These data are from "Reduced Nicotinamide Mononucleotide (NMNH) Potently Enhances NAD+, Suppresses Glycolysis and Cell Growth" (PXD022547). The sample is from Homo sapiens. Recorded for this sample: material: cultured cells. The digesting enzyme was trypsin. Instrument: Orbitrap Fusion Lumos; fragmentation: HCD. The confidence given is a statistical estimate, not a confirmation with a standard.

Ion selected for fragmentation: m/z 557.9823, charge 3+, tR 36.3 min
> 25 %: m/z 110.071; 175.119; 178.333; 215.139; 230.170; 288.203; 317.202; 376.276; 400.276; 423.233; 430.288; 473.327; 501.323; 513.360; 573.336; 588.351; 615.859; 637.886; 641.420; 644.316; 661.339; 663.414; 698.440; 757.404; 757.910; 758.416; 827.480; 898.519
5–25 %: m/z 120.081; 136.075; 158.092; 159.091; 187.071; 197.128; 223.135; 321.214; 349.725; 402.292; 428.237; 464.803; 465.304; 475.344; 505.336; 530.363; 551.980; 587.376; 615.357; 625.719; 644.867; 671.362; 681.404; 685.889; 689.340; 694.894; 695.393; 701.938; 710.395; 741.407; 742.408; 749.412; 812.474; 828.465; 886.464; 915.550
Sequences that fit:
1) (tmt)-GLLQGEALSEGGRR: firm
Molecular formula: C67[13C]4H123N22[15N]O23
Backbone bonds with an ion: 9 of 13
Protein: Caskin-2 (CASKIN2, Q8WXE0)
Protein's organism: Homo sapiens
Neutral mass: 1670.925 Da
Peak assignments:
y1: 175.119
y4++: 223.135
y6: 661.339
y8++: 423.233
b2: 400.276
b3: 513.360
b4: 641.420
b5: 698.440
b6: 827.480
b7: 898.519
b13++: 749.412
y1-NH3: 158.092
y4-NH3: 428.237
y6-NH3: 644.316
precursor-H2O+++: 551.980
cleaved tag: 230.170